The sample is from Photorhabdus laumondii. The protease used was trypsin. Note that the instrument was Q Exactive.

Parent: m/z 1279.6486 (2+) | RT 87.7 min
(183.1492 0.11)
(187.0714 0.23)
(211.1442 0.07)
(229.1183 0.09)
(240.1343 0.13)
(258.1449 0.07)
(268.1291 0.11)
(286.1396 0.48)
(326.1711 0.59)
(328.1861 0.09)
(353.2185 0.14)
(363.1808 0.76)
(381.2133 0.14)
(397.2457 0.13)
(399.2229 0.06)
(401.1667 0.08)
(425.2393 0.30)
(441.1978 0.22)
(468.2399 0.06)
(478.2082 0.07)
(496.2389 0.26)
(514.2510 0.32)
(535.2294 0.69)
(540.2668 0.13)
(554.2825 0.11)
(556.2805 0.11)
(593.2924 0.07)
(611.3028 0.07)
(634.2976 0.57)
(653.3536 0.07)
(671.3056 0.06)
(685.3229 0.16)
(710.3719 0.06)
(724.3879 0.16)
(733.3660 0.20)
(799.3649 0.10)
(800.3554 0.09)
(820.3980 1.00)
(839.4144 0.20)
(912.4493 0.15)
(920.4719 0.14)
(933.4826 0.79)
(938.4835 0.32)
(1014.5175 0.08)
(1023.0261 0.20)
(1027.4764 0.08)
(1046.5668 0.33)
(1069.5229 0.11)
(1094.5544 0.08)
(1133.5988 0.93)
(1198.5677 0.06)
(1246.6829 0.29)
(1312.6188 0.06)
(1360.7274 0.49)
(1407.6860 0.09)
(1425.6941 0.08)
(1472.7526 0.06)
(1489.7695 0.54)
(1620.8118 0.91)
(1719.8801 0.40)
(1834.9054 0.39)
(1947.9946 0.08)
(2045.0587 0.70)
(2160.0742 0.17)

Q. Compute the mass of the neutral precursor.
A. 2557.283 Da, the result of (m/z minus 1.00728) times 2.

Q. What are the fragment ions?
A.
ion	m/z
int. PL-CO	183.1492
b2	187.0714
int. PL	211.1442
int. LD	229.1183
a3	258.1449
b3-H2O	268.1291
b3	286.1396
int. LDP	326.1711
int. VLD	328.1861
y3	363.1808
b4-H2O	381.2133
b4	399.2229
int. VLDP	425.2393
int. DPLD	441.1978
y4	478.2082
b5-H2O	496.2389
b5	514.2510
y5	535.2294
int. PLDVM	556.2805
b6-H2O	593.2924
b6	611.3028
y6	634.2976
int. PLDVME	685.3229
b7	724.3879
y7	733.3660
y8	820.3980
b8	839.4144
b9-H2O	920.4719
y9	933.4826
b9	938.4835
y19-NH3^2	1014.5175
y19^2	1023.0261
y10	1046.5668
b10	1069.5229
y11	1133.5988
b11	1198.5677
y12	1246.6829
b12	1312.6188
y13	1360.7274
b13-H2O	1407.6860
b13	1425.6941
y14-NH3	1472.7526
y14	1489.7695
y15	1620.8118
y16	1719.8801
y17	1834.9054
y18	1947.9946
y19	2045.0587
y20	2160.0742

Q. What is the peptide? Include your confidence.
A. EGVLDPLDVMENLSIISVVGDGMR
Match confidence: very strong